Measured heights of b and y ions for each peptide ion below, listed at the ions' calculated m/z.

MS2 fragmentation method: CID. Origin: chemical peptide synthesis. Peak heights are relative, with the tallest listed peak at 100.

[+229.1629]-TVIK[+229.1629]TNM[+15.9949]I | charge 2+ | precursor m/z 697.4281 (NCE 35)
279.137	2.00 "y2+"
331.218	24.00 "b1+"
393.180	2.00 "y3+"
430.286	30.00 "b2+"
450.818	39.99 "b4++"
482.789	1.00 "y6++"
494.228	3.00 "y4+"
501.342	26.00 "b5++"
532.323	5.00 "y7++"
543.370	37.01 "b3+"
558.363	100.00 "b6++"
631.881	89.01 "b7++"
851.486	30.00 "y5+"
900.628	45.00 "b4+"
964.570	28.00 "y6+"
1001.676	10.00 "b5+"
1063.638	25.00 "y7+"
1115.719	7.00 "b6+"

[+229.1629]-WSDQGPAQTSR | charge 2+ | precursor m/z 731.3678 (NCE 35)
363.199	2.00 "y3+"
416.250	10.00 "b1+"
491.257	2.00 "y4+"
503.282	5.00 "b2+"
618.308	100.00 "b3+"
659.347	5.00 "y6+"
716.369	16.00 "y7+"
746.367	9.00 "b4+"
803.389	11.00 "b5+"
844.427	79.00 "y8+"
959.454	7.00 "y9+"
971.478	8.00 "b7+"
1046.486	23.00 "y10+"
1099.537	9.00 "b8+"
1200.585	2.00 "b9+"
1287.617	5.00 "b10+"

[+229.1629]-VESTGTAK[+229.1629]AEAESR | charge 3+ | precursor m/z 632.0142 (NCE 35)
262.151	15.62 "y2+"
329.239	15.62 "b1+"
391.194	3.12 "y3+"
458.281	21.88 "b2+"
462.231	18.75 "y4+"
510.288	6.25 "y7++"
545.313	9.38 "b3+"
591.273	6.25 "y5+"
596.330	9.38 "y9++"
616.866	31.25 "b8++"
646.361	6.25 "b4+"
652.385	15.62 "b9++"
662.310	9.38 "y6+"
675.365	9.38 "y11++"
703.382	15.62 "b5+"
716.906	100.00 "b10++"
718.881	50.00 "y12++"
783.402	56.25 "y13++"
804.430	6.25 "b6+"
860.462	31.25 "b13++"
875.467	3.12 "b7+"

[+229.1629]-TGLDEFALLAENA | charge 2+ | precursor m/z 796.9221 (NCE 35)
333.140	6.67 "y3+"
404.178	17.78 "y4+"
501.323	6.67 "b3+"
517.262	17.78 "y5+"
616.350	4.45 "b4+"
701.383	8.89 "y7+"
745.393	8.89 "b5+"
848.451	2.22 "y8+"
892.461	17.78 "b6+"
963.498	46.66 "b7+"
1076.583	100.00 "b8+"
1189.667	91.10 "b9+"
1260.704	33.34 "b10+"
1262.626	8.89 "y12+"
1389.746	13.33 "b11+"

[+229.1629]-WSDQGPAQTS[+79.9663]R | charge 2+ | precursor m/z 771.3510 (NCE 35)
416.250	4.00 "b1+"
503.282	2.00 "b2+"
563.730	1.00 "y10++"
571.224	1.00 "y4+"
618.308	54.98 "b3+"
642.261	5.00 "y5+"
739.313	100.00 "y6+"
746.367	12.00 "b4+"
796.335	4.00 "y7+"
803.389	7.00 "b5+"
900.441	1.00 "b6+"
924.393	2.00 "y8+"
971.478	4.00 "b7+"
1039.420	1.00 "y9+"
1099.537	6.00 "b8+"
1126.453	3.00 "y10+"
1200.585	1.00 "b9+"
1367.583	3.00 "b10+"

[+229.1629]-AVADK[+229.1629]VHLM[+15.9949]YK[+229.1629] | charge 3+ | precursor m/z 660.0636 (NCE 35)
301.207	11.00 "b1+"
376.276	17.00 "y1+"
400.276	10.00 "b2+"
468.762	4.00 "y5++"
471.313	7.00 "b3+"
472.302	20.00 "b5++"
518.297	2.00 "y6++"
521.837	30.00 "b6++"
539.339	18.01 "y2+"
586.340	96.00 "b4+"
590.366	100.00 "b7++"
646.908	24.00 "b8++"
686.374	13.00 "y3+"
696.926	89.99 "y7++"
720.426	13.00 "b9++"
754.439	6.00 "y8++"
789.958	9.00 "y9++"
799.459	16.00 "y4+"
801.958	7.00 "b10++"
839.492	15.00 "y10++"
936.517	10.00 "y5+"
943.598	3.00 "b5+"
1035.586	2.00 "y6+"
1042.666	8.00 "b6+"
1179.725	1.00 "b7+"

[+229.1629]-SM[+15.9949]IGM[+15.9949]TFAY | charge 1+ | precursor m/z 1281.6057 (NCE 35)
400.187	3.00 "y3+"
464.238	5.00 "b2+"
577.322	12.00 "b3+"
634.343	6.00 "b4+"
781.379	9.00 "b5+"
818.375	20.00 "y7+"
882.426	15.00 "b6+"
965.411	49.00 "y8+"
1029.495	46.00 "b7+"
1100.532	100.00 "b8+"

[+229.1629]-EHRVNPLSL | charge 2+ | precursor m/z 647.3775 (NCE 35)
219.134	3.00 "y2+"
332.218	3.00 "y3+"
359.213	40.99 "b1+"
376.224	6.00 "b4++"
429.271	16.00 "y4+"
433.246	40.99 "b5++"
468.275	6.00 "y8++"
481.772	34.01 "b6++"
496.272	11.00 "b2+"
538.314	100.00 "b7++"
543.314	5.00 "y5+"
581.830	54.98 "b8++"
652.373	6.00 "b3+"
751.441	9.00 "b4+"
798.483	10.00 "y7+"
865.484	33.01 "b5+"
935.542	60.01 "y8+"
1075.621	5.00 "b7+"